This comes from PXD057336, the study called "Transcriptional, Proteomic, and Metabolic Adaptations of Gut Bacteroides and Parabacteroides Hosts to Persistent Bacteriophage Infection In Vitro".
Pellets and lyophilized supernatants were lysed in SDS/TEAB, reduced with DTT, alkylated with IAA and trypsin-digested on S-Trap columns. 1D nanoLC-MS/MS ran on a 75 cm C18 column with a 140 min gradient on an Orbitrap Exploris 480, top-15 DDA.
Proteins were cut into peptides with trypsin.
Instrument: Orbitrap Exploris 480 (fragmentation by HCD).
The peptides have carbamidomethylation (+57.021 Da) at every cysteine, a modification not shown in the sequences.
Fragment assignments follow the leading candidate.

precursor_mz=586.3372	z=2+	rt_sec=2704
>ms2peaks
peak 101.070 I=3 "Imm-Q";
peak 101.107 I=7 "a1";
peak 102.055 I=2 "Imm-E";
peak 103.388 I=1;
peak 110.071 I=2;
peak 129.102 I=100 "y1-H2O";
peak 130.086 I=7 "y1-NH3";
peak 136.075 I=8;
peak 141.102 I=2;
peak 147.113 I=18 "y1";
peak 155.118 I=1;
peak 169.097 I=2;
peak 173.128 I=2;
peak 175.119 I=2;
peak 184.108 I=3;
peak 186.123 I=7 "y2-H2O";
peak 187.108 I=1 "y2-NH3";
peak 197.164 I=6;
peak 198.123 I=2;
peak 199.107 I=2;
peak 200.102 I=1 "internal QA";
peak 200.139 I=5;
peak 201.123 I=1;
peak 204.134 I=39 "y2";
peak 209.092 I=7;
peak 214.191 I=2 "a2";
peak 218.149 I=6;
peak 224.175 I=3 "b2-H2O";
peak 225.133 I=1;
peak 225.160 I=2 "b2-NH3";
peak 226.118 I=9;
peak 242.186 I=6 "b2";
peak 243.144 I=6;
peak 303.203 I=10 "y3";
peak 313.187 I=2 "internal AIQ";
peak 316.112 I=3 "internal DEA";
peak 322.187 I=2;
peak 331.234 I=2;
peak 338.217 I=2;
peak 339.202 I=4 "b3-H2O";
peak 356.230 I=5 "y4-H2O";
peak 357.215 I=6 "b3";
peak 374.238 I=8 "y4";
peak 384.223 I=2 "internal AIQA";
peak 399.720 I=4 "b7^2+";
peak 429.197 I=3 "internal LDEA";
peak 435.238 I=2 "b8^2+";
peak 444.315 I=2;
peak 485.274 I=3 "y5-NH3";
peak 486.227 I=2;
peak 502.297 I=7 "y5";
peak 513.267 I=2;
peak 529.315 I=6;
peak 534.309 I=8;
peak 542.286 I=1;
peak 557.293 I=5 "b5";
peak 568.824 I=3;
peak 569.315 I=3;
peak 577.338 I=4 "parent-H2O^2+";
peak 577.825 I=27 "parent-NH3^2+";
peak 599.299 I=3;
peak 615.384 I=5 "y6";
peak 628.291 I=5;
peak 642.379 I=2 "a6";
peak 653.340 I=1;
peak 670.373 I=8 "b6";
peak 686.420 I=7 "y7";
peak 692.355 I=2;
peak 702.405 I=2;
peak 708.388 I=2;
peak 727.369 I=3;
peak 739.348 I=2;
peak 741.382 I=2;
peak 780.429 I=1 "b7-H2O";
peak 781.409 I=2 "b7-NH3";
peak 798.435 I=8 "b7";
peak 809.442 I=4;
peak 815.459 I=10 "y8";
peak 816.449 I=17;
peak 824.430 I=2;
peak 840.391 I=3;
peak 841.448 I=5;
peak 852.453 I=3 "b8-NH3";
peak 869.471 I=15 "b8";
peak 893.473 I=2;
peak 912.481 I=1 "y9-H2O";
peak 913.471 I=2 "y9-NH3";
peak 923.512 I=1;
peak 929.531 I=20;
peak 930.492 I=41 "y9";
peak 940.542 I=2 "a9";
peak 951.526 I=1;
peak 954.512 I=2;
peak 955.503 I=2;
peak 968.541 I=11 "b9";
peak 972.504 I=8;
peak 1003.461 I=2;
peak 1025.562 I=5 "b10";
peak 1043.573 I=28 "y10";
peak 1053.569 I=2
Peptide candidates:
1) KLDEAIQAVGK | 99%
Mods: none; Calculated mass: 1170.6608 Da; Matched intensity: 70%; Bond coverage: 10 of 10; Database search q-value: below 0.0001; Neutral mass: 1170.660 Da